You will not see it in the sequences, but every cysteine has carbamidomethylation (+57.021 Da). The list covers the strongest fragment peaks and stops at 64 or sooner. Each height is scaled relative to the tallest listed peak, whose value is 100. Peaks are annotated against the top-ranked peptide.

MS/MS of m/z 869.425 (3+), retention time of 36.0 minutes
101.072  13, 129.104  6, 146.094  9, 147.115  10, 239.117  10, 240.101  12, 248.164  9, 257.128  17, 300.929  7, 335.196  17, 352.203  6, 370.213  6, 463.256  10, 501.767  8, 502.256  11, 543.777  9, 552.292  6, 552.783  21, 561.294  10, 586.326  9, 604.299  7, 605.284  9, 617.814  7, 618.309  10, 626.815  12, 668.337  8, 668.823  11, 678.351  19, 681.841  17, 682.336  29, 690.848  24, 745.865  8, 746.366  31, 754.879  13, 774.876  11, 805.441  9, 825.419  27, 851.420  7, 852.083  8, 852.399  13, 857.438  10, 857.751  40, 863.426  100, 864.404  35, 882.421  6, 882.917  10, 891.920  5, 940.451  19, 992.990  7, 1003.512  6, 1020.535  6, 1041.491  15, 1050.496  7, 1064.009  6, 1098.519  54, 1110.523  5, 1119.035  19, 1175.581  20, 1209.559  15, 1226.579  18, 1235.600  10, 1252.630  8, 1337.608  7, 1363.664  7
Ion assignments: a1+ 101.072, y1-H2O+ 129.104, y1+ 147.115, b2-H2O+ 239.117, b2-NH3+ 240.101, y2+ 248.164, b2+ 257.128, y3+ 335.196, b3-H2O+ 352.203, b3+ 370.213, y4+ 463.256, b8-H2O++ 501.767, b8-NH3++ 502.256, b9-H2O++ 552.292, b9-NH3++ 552.783, b9++ 561.294, b5-H2O+ 604.299, y11-NH3++ 605.284, b10-H2O++ 617.814, b10-NH3++ 618.309, b10++ 626.815, y12-H2O++ 668.823, y6+ 678.351, b11-H2O++ 681.841, b11-NH3++ 682.336, b11++ 690.848, b12-H2O++ 745.865, b12-NH3++ 746.366, b12++ 754.879, b13-NH3++ 774.876, y7+ 825.419, prec-H2O+++ 863.426, b15-H2O++ 882.421, b15-NH3++ 882.917, y8+ 940.451, y17++ 992.990, b8-NH3+ 1003.512, b8+ 1020.535, y9+ 1041.491, y18++ 1050.496, y10+ 1098.519, y19-NH3++ 1110.523, y19++ 1119.035, y20++ 1175.581, y11-NH3+ 1209.559, y11+ 1226.579, b10-NH3+ 1235.600, b10+ 1252.630, y12-NH3+ 1337.608, b11-NH3+ 1363.664
Sequences that fit:
- QQLHDRIETMQQGTDFSQQSTK, probability 0.99
Modifications: none
Chemical formula: C107H172N34O40S
Monoisotopic mass: 2605.2191 Da
Explained intensity: 81%
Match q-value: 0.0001
Residues the ladder does not order: R6-E8, S17-Q18

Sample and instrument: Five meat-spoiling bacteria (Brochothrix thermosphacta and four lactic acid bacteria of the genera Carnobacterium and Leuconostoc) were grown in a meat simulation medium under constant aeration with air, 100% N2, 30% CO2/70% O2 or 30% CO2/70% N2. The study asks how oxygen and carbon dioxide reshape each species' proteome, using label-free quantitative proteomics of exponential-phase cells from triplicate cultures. Recorded for this sample: material: bacterial cells; medium: meat simulation medium; time: exponential growth phase. The enzyme used for digestion was trypsin. MS instrument: Q Exactive HF-X | fragmentation: HCD.